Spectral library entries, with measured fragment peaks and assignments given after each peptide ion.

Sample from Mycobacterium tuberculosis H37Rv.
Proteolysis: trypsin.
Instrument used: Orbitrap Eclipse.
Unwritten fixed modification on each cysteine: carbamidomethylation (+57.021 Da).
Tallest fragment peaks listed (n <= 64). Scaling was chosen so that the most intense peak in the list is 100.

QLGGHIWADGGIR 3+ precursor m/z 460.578
110.071: 20% [immonium H]
127.087: 5%
129.066: 7%
130.065: 17%
136.076: 5%
141.066: 7%
142.087: 7%
158.092: 8% [y1-NH3]
159.092: 46% [immonium W]
169.097: 6%
170.060: 5%
175.119: 34% [y1]
181.656: 7%
187.088: 5%
187.108: 93%
195.087: 5% [int GH]
196.144: 17%
197.128: 49%
214.155: 11% [a2]
215.103: 15%
223.156: 5%
224.127: 16%
225.123: 8% [b2-NH3]
232.141: 7%
234.098: 10%
238.124: 15% [b5-H2O++]
252.109: 48% [int GGH]
288.204: 8% [y2]
337.199: 13%
338.184: 9% [b4-H2O]
345.225: 12% [y3]
365.194: 21% [int LGGH]
374.201: 8%
375.235: 22%
385.218: 8% [y4-NH3]
402.246: 100% [y4]
447.247: 33%
448.234: 24%
475.242: 48% [b5-H2O]
476.228: 44% [b5-NH3]
490.264: 14%
491.265: 16%
500.249: 6% [y5-NH3]
517.274: 59% [y5]
546.305: 7%
551.271: 5%
560.327: 7%
561.316: 15%
569.792: 5% [y11++]
570.296: 6% [y6-H2O]
588.312: 76% [y6]
591.311: 28%
592.313: 49%
621.338: 7%
646.328: 6%
659.386: 7%
687.385: 7%
704.393: 26%
705.397: 81%
736.363: 8%
756.387: 6% [y7-H2O]
774.389: 91% [y7]
807.405: 6%
887.473: 28% [y8]
Assignment confidence: 99%

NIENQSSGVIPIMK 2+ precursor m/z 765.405
120.081: 3%
129.102: 4% [y1-H2O]
147.113: 6% [y1]
155.118: 4%
175.120: 3%
181.664: 5%
183.113: 5%
183.150: 6% [int IP-CO]
185.165: 3%
191.118: 2%
200.140: 58% [a2]
201.123: 4%
211.109: 4% [b2-NH3]
211.145: 10% [int IP]
212.103: 2%
226.082: 6%
228.134: 17% [b2]
229.118: 3%
243.109: 4% [int NQ]
278.154: 20% [y2]
327.131: 15%
331.161: 4% [int SSGV]
339.166: 3% [b3-H2O]
340.152: 3% [b3-NH3]
342.187: 5% [int PIM]
354.142: 4% [int ENQ-H2O]
357.177: 10% [b3]
367.162: 2%
372.152: 3% [int ENQ]
391.239: 3% [y3]
444.250: 2%
470.283: 3% [y4-H2O]
471.215: 3% [b4]
488.209: 3%
488.291: 100% [y4]
495.224: 2%
501.240: 4%
582.248: 3% [b5-NH3]
599.277: 4% [b5]
601.377: 11% [y5]
618.352: 5%
656.841: 18%
658.339: 5%
700.443: 3% [y6]
757.464: 11% [y7]
798.374: 2%
815.384: 3%
844.495: 14% [y8]
872.468: 2%
893.435: 4%
912.415: 2% [b9-NH3]
931.527: 21% [y9]
986.550: 19%
1042.552: 4% [y10-NH3]
1059.585: 6% [y10]
1088.551: 4%
1089.537: 3%
1158.607: 3%
1173.628: 11% [y11]
1215.615: 6%
1284.654: 3% [y12-H2O]
1285.653: 3% [y12-NH3]
1302.665: 12% [y12]
1312.672: 3%
Assignment confidence: 99%

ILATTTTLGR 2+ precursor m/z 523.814
110.071: 11%
120.081: 10%
129.102: 12%
130.086: 7%
136.075: 4%
143.118: 5%
147.113: 6%
157.134: 5%
158.092: 6% [y1-NH3]
166.060: 5%
173.128: 5%
175.119: 24% [y1]
181.665: 7%
187.144: 5%
199.180: 43% [a2]
201.123: 55%
213.087: 6%
215.139: 6%
220.108: 5%
227.175: 20% [b2]
229.119: 22%
237.135: 11%
246.156: 18%
288.204: 5%
301.169: 5%
311.171: 10%
329.183: 6%
339.165: 5%
343.162: 9%
357.202: 5%
409.210: 5%
442.228: 6%
446.273: 7% [y4]
450.738: 5%
512.690: 9%
533.269: 15%
547.321: 12% [y5]
553.316: 5%
562.223: 7%
562.728: 8%
572.276: 5%
590.290: 68%
601.332: 33%
646.360: 6%
648.367: 19% [y6]
682.364: 4%
702.380: 7%
703.375: 13%
717.389: 5%
729.431: 5%
749.415: 35% [y7]
760.397: 10%
802.441: 12% [y8-H2O]
804.294: 5%
814.443: 5%
815.457: 9%
817.417: 90%
820.454: 100% [y8]
829.430: 8%
887.312: 4%
928.443: 6%
933.534: 15% [y9]
946.459: 18%
1000.398: 4%
Assignment confidence: 99%

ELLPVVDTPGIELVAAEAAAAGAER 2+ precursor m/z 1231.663
117.742: 6%
141.906: 7%
156.604: 7%
169.133: 50%
181.651: 24%
181.672: 18%
197.128: 54%
205.098: 9%
210.908: 9%
215.139: 22% [a2]
243.134: 41% [b2]
269.755: 9%
296.197: 44% [int PVV]
394.311: 54%
411.225: 63% [int PVVD]
412.322: 32%
430.334: 42%
432.222: 10% [y4]
432.829: 10%
448.343: 64%
453.273: 12% [b4]
494.262: 14%
503.261: 10% [y5]
510.293: 11% [int PGIEL]
512.270: 33% [int PVVDT]
534.326: 12% [b5-H2O]
538.325: 11%
561.373: 46%
563.370: 25%
574.295: 17% [y6]
579.386: 42%
597.393: 63%
598.398: 65%
615.405: 91%
616.409: 100%
645.341: 14% [y7]
716.364: 20% [y8]
751.442: 13%
798.429: 12% [y17++]
798.927: 18% [y17++ isotope]
845.416: 20% [y9]
916.451: 30% [y10]
987.489: 54% [y11]
1030.916: 11%
1054.561: 15%
1086.553: 31% [y12]
1199.634: 22% [y13]
1200.667: 15%
1213.798: 17%
1328.679: 48% [y14]
1595.837: 75% [y17]
1764.419: 12%
Assignment confidence: 99%